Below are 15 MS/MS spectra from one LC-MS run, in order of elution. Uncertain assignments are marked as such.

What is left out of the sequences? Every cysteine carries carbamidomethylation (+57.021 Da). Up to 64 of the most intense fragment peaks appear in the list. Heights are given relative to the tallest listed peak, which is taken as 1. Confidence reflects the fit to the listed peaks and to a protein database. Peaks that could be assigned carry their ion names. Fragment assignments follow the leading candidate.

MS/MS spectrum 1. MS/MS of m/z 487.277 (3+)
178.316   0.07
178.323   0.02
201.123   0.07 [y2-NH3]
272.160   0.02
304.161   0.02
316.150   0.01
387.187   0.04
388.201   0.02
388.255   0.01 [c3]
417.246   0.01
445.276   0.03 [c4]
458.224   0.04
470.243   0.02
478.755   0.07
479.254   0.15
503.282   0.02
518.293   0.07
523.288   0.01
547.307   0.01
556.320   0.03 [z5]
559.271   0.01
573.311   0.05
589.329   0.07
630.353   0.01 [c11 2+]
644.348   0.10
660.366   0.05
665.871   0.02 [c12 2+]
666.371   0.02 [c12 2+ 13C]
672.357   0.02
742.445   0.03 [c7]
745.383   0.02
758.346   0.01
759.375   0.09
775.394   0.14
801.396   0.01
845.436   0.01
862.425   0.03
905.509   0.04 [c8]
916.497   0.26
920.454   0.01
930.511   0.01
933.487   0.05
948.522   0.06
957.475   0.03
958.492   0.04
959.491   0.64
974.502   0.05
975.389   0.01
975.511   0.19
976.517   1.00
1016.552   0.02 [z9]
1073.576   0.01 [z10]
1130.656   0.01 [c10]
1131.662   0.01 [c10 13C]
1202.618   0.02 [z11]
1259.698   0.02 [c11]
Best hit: KLEGVPTYKPEAK
Confidence: 0.90
Stretches of unproven order: K1-L2, V5-T7, K9-P10
Likely co-fragmented peptide: LSDAATLER [z=2] - y2 304.161, b3 316.150, b4 387.187, y3 417.246, b5 458.224, y4 518.293, b6 559.271, y5 589.329, y6 660.366, b7 672.357, y7 775.394, b8 801.396, y8 862.425

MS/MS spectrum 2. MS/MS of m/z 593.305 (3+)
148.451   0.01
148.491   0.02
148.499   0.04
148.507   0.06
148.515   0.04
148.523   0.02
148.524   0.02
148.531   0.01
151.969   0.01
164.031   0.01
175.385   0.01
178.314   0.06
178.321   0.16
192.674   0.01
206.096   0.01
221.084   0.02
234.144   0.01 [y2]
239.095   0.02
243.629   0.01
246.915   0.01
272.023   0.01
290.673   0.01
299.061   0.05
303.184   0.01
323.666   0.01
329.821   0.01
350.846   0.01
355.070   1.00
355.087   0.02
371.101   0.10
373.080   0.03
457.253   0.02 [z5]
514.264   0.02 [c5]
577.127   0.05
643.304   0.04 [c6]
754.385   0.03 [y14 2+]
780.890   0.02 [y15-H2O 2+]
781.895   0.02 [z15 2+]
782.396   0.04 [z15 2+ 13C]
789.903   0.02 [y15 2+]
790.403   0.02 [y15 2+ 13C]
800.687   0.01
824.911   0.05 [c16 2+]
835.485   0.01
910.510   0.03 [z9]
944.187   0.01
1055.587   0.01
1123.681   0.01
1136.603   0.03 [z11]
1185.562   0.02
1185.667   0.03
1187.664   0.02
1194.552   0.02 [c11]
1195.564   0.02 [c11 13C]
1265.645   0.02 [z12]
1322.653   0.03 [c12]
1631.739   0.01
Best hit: AQAPEEEPEPVKAPASK
Confidence: 0.90
Stretches of unproven order: A1-Q2, P4-E5, E7-P8, E9-V11, A13-A15

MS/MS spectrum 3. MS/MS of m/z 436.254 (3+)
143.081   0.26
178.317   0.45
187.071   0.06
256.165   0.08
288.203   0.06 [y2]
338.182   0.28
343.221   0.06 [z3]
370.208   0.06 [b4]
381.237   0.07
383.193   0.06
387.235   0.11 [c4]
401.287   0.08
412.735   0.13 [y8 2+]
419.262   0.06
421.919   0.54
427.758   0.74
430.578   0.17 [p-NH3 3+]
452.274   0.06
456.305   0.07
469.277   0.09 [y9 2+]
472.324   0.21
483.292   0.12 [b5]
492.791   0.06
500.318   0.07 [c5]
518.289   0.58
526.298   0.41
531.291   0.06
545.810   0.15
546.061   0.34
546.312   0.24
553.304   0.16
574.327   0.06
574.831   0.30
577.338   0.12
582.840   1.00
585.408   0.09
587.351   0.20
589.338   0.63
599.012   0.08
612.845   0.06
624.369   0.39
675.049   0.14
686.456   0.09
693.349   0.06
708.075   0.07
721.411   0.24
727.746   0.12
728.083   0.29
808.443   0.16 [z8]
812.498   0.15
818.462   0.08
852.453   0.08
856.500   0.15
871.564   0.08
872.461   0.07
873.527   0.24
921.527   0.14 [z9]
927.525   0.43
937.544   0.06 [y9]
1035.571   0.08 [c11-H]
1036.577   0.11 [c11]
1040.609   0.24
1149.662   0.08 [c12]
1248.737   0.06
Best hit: QVAALPDPVGAIR
Confidence: 0.85
Stretches of unproven order: Q1-A4, P6-G10
Likely co-fragmented peptide: ADTLALLR [z=2] - b2 187.071, y3 401.287, y4 472.324, y5 585.408, y6 686.456

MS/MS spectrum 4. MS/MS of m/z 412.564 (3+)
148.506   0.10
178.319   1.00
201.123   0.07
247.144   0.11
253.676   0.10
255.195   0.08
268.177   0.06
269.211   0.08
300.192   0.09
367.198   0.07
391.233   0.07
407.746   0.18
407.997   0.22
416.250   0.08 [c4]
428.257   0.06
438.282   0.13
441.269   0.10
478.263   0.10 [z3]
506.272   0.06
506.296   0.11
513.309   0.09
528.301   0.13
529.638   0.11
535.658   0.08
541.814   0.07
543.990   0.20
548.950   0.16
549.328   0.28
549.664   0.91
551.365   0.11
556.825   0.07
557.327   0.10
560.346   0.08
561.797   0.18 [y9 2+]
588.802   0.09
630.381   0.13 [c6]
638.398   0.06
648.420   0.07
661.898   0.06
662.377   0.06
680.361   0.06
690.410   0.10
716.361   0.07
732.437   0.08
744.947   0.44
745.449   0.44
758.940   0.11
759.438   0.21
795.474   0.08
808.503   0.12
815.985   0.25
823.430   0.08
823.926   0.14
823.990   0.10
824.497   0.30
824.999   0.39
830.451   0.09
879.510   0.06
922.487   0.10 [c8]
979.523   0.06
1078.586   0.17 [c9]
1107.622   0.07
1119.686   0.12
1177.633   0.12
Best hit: LGLDLTEYRR
Confidence: 0.90
Stretches of unproven order: G2-D4, L5-T6

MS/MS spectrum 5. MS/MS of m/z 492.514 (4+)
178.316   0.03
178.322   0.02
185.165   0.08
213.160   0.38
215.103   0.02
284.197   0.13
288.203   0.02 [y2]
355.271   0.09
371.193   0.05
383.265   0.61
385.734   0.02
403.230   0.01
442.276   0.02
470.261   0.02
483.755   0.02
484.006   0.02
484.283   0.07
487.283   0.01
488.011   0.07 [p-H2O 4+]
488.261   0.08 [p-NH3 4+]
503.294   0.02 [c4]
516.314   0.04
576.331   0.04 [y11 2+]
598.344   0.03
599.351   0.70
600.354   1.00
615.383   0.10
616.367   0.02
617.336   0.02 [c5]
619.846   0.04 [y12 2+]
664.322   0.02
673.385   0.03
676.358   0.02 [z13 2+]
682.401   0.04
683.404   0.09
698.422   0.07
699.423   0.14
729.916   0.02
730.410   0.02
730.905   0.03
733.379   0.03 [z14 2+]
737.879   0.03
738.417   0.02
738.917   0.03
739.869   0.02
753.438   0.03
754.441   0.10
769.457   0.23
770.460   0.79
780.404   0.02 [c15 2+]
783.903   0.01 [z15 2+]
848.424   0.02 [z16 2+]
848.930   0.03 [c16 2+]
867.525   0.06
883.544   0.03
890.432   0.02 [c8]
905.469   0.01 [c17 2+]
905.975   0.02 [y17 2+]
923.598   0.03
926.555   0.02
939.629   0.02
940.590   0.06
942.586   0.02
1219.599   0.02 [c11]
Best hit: RVETNESGTLDALVGHIR
Confidence: 0.90
Stretches of unproven order: T9-D11, A12-G15
Likely co-fragmented peptide: VDGVVIDLR [z=2] - b2 215.103, b4 371.193, y3 403.230, b5 470.261, y4 516.314, y5 615.383

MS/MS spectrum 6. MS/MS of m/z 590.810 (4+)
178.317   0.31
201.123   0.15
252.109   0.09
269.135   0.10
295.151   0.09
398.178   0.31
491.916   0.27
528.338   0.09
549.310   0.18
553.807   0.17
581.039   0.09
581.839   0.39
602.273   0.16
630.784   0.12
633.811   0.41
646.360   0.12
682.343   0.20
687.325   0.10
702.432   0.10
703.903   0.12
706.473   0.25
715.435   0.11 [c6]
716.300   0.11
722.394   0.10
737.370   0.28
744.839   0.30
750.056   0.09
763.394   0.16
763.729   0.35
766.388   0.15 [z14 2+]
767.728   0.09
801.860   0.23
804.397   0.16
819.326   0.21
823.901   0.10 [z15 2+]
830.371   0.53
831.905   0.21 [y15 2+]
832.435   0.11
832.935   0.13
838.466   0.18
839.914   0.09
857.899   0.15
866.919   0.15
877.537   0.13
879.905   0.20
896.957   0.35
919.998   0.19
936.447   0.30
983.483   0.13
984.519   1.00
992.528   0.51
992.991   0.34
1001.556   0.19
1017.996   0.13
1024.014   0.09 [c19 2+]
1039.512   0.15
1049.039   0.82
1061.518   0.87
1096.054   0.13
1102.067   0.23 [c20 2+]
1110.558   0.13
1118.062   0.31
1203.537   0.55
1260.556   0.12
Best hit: LTQILEDAVGEHAPPMVNNRR
Confidence: 0.60

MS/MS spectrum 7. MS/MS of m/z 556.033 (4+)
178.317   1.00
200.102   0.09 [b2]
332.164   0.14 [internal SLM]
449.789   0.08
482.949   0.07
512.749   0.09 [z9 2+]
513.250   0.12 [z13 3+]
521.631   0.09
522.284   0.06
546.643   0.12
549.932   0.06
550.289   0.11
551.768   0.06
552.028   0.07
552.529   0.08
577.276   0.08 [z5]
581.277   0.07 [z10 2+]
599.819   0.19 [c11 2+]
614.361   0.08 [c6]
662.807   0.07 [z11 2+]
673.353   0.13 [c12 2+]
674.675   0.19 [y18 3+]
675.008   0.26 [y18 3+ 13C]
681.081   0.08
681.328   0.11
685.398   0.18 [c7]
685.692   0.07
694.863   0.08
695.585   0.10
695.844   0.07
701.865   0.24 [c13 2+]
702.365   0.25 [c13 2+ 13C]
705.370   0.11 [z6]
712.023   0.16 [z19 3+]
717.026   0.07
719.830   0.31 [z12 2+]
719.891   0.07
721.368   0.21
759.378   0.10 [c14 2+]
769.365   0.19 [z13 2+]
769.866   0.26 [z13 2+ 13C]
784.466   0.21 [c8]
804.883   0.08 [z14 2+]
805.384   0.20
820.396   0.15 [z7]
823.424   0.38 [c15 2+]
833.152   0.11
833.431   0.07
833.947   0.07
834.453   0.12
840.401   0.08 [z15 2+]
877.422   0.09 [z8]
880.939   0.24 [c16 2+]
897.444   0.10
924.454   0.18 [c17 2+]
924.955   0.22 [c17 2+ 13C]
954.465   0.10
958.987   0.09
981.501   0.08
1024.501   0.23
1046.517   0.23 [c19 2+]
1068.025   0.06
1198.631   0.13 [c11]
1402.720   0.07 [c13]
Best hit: AQVNLAAVNYHFGDKDSLMK
Confidence: 0.99
Stretches of unproven order: V3-L5, L18-M19

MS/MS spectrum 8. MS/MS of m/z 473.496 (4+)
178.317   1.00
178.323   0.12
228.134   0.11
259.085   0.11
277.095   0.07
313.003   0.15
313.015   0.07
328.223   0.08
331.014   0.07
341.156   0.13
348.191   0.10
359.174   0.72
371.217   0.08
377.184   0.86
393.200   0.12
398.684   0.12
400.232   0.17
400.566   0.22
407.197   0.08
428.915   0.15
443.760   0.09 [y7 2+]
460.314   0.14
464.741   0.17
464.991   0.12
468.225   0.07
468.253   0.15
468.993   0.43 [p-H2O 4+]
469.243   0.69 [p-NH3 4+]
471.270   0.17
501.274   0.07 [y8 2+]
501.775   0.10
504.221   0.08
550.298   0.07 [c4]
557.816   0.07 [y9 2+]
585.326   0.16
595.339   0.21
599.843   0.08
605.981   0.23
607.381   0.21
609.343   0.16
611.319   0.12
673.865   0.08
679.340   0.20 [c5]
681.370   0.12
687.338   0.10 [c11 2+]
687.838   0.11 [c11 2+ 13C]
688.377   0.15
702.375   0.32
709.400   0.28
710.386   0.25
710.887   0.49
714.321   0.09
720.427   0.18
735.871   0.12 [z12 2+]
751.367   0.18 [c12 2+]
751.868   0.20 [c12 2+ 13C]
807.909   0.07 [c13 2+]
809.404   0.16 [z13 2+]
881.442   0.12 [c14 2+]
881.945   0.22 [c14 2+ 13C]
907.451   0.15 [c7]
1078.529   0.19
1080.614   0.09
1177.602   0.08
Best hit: EKFQEDLDITHQLFK
Confidence: 0.99
Stretches of unproven order: E1-K2, I9-H11

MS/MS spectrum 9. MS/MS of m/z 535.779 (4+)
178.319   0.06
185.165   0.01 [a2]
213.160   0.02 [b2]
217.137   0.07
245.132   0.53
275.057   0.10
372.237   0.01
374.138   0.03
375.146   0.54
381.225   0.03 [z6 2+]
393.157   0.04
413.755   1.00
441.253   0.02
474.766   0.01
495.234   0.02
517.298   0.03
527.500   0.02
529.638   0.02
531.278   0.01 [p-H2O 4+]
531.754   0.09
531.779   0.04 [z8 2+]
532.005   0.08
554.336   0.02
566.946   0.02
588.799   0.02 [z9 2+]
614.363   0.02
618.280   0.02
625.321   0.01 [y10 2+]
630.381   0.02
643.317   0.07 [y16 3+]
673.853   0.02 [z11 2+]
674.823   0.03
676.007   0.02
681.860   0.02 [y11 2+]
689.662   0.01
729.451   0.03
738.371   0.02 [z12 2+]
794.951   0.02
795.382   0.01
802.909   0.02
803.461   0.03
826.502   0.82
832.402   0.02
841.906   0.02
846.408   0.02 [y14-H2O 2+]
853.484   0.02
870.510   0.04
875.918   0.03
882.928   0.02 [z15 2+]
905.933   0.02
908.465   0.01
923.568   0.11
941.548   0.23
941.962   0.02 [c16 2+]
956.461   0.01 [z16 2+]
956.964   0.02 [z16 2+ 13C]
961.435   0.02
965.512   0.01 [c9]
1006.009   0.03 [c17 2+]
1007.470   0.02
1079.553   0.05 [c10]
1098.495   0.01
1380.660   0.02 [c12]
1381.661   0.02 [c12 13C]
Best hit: VLFAMSELGNDWNKPYKK
Confidence: 0.90
Stretches of unproven order: V1-L2, A4-S6, D11-W12, N13-Y16

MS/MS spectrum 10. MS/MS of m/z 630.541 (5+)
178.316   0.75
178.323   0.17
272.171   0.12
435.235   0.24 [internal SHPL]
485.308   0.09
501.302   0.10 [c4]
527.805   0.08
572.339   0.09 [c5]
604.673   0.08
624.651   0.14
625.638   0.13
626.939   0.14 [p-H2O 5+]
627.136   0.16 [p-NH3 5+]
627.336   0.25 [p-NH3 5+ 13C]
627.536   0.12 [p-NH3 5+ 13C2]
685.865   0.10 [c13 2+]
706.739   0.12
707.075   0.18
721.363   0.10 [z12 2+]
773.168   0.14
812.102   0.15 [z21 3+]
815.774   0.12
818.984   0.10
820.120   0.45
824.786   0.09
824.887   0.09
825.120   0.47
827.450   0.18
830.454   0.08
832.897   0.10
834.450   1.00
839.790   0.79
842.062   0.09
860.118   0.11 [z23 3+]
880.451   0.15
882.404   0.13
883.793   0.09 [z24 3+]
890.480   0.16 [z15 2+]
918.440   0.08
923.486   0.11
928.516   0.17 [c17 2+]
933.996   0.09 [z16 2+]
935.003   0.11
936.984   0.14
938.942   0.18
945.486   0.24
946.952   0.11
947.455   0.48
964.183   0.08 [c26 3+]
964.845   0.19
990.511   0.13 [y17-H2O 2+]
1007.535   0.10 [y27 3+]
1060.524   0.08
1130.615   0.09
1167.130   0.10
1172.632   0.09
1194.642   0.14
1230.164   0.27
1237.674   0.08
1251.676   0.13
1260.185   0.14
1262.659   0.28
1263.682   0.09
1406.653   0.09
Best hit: QILEASGQKVPDSKPIFEFNPSHPLIEK
Confidence: 0.90
Stretches of unproven order: I2-E4, S6-G7, Q8-D12, K14-I16, E18-I26, E27-K28

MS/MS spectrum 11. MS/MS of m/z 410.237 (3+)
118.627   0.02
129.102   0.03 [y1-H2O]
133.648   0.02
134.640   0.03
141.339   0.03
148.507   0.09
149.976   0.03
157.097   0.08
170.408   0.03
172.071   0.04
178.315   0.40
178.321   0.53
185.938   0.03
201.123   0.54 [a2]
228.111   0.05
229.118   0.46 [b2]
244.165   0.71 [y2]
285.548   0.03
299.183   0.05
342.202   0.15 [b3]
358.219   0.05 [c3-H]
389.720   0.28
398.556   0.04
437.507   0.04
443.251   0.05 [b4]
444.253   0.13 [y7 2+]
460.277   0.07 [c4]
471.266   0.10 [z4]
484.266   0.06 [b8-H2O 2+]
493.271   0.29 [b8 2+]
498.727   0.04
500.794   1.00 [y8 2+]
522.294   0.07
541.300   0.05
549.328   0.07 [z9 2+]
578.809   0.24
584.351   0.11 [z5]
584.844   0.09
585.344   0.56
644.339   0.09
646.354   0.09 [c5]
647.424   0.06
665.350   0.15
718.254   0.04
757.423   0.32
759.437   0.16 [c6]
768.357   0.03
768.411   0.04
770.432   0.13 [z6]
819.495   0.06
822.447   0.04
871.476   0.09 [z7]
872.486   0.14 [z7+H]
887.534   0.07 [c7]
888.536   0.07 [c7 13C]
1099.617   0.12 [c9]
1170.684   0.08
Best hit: DILTWLKDPK
Confidence: 0.99
Stretches of unproven order: none

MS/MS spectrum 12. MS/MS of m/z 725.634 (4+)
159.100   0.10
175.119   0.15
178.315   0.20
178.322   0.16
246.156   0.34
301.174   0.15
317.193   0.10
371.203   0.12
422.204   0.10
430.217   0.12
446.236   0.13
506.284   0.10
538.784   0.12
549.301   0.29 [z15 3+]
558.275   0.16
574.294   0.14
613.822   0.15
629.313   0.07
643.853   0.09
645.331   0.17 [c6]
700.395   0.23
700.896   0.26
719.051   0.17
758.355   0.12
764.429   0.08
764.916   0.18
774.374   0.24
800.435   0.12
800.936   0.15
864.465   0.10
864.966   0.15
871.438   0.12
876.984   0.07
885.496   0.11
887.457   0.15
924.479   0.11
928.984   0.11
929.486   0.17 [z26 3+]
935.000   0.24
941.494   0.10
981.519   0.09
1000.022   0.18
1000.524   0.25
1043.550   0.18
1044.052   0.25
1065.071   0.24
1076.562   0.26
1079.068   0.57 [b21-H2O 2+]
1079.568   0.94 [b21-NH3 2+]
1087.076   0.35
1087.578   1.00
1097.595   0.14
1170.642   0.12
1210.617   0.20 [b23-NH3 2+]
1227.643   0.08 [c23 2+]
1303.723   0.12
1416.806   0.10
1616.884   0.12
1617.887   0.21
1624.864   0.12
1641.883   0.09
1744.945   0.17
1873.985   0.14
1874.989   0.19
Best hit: PASDTRPTPAPFLKPGETVVLFDGVCK
Confidence: 0.45
Likely co-fragmented peptide: AFADKLTTVEPLIEAQEAAR [z=3] - y1 175.119, y2 246.156, y3 317.193, y4 446.236, y5 574.294, y7 774.374, y8 887.457, b10 1076.562, y10 1097.595

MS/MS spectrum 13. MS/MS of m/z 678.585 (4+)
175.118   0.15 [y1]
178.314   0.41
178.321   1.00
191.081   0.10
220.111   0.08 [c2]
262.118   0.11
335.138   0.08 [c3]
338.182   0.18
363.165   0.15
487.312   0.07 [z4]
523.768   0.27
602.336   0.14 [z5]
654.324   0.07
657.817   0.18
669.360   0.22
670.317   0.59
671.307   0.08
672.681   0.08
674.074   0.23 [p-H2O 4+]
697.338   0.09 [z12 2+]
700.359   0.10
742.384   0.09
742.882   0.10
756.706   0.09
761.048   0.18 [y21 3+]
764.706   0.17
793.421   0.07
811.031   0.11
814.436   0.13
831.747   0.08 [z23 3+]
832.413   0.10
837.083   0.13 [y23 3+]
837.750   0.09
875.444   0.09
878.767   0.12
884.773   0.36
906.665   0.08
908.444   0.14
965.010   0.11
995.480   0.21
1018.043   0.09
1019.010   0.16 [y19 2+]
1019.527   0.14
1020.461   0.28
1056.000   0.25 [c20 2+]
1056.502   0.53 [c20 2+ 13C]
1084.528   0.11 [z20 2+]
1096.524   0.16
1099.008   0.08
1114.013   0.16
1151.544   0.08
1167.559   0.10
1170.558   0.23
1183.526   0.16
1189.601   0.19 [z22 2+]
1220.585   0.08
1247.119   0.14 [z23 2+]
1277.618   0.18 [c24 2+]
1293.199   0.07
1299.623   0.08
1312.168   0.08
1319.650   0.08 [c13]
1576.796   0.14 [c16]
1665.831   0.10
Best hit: MADLPFVGSDVLGSAVCMDKDISKR
Confidence: 0.90
Stretches of unproven order: M1-A2, V7-G13, S14-V16, C17-K20, I22-K24

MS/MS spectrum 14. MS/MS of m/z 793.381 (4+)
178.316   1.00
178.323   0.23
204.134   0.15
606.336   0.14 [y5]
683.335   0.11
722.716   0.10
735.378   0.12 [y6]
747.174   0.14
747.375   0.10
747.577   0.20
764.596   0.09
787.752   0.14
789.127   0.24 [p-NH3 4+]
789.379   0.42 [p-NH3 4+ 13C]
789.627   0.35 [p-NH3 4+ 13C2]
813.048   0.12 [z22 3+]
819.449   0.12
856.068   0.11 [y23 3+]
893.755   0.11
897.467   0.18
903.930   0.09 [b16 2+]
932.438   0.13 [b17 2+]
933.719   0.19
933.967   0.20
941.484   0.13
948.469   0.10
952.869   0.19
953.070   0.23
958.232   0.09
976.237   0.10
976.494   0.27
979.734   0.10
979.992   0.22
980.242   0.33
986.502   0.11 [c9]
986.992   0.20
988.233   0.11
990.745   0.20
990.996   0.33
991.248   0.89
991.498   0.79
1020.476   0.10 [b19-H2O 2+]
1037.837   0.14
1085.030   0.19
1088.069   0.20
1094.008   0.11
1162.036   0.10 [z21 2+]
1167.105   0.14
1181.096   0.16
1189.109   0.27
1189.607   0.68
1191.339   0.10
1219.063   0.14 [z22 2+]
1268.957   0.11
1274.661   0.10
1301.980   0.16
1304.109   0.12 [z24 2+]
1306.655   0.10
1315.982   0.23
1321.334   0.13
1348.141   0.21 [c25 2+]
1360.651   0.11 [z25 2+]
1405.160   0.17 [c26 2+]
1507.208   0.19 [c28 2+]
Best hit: TAFDLGINHFDLANNYGPPYGSAEINFGR
Confidence: 0.90
Stretches of unproven order: T1-D4, F10-Y16, P18-A23, F27-G28

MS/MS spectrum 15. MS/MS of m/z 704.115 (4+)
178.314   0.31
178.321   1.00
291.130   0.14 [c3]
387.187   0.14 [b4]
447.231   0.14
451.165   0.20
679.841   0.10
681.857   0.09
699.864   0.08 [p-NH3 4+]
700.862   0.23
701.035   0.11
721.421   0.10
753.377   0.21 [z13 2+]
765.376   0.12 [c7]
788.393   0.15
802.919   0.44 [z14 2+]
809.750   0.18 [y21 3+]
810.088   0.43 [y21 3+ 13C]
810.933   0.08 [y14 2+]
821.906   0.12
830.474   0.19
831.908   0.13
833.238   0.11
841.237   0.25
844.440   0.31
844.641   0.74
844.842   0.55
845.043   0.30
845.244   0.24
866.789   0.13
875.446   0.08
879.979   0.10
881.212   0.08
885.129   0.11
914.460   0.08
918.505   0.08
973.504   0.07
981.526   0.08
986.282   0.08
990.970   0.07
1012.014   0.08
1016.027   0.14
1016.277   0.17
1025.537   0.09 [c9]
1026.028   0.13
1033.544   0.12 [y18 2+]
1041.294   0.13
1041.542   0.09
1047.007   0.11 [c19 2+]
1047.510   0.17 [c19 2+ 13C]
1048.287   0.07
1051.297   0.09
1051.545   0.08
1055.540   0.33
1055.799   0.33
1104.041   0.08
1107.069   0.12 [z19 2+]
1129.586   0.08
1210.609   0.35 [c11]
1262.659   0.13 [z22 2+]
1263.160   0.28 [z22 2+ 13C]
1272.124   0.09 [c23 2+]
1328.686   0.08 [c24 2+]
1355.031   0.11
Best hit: TDGLPTYFLANVVDDHLM[+15.9949]GITHVLR
Confidence: 0.90
Stretches of unproven order: T1-G3, P5-T6, F8-L9, A10-N11, V13-G19, I20-V23

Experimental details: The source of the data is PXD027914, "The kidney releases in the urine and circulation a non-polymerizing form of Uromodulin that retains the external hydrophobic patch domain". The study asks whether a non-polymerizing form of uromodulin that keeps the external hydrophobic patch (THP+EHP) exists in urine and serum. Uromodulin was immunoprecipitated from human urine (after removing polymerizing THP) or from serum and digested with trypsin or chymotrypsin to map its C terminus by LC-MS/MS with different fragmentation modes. The sample: organism: Homo sapiens; method: Orbitrap Fusion Lumos, trypsin digest, EThcD. For digestion, trypsin was used. Method used for fragmentation: EThcD.